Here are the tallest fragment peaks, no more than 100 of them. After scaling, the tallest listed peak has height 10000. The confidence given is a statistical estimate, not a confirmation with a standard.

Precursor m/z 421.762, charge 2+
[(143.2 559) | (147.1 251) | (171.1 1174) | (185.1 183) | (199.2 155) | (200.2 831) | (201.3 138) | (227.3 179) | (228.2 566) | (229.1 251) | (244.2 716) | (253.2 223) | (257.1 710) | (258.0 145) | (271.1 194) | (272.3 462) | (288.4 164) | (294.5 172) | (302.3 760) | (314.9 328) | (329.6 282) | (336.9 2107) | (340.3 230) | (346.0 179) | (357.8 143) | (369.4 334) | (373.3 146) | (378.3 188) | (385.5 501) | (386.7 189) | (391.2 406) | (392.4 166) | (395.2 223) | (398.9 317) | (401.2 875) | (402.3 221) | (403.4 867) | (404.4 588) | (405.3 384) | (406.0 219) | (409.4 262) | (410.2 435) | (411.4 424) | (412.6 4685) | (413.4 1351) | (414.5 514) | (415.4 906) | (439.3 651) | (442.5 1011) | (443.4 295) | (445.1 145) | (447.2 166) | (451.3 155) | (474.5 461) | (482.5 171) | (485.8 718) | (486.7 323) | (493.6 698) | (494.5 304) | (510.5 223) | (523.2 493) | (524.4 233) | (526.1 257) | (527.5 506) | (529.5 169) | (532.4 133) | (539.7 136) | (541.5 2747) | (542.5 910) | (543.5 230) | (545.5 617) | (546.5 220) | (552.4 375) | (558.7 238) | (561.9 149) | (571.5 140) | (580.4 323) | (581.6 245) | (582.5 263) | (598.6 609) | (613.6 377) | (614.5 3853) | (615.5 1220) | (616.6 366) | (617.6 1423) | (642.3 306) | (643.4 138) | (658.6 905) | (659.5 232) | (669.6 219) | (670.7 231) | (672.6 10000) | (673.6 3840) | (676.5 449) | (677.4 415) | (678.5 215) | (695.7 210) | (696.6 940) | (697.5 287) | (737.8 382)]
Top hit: GLMVPVVK (leaning, 80%)
Observed mass: 841.509 Da
Fragment assignments: 143.2 -> a2 | 302.3 -> b3 | 336.9 -> y6++ | 401.2 -> b4 | 402.3 -> b4 isotope | 412.6 -> p-H2O++ | 442.5 -> y4 | 443.4 -> y4 isotope | 541.5 -> y5 | 542.5 -> y5 isotope | 672.6 -> y6 | 673.6 -> y6 isotope | 696.6 -> b7 | 697.5 -> b7 isotope

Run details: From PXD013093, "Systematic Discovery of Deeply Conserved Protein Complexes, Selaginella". The sample is from Selaginella moellendorffii. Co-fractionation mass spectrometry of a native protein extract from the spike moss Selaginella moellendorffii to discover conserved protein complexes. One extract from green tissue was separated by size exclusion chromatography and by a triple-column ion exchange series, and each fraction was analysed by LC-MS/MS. Experimental condition: run type: fraction series; material: green tissue; extract: native protein extract, size exclusion chromatography; fraction: SEC fraction 06. The peptides come from proteins digested with trypsin. The instrument was Orbitrap Fusion Lumos. Fragment tolerance: 0.5 m/z.